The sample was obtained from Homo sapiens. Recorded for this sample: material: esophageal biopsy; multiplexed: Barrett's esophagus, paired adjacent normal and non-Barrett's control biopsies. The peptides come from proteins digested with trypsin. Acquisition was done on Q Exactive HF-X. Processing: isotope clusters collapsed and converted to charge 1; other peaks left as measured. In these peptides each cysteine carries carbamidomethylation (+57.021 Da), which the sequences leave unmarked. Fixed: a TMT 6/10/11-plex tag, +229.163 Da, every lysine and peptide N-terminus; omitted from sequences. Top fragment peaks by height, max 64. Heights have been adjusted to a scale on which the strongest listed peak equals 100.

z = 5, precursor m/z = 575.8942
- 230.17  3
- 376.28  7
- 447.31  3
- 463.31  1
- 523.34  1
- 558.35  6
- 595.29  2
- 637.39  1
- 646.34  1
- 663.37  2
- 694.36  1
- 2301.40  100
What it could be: {"SYDVPPPPMEPDHPFYSNISK": "low, 60%"}
Neutral mass: 2874.435 Da
Assignments:
- y1, 376.28
- tag ion, 230.17
- b3, 595.29
- y2, 463.31
- b4, 694.36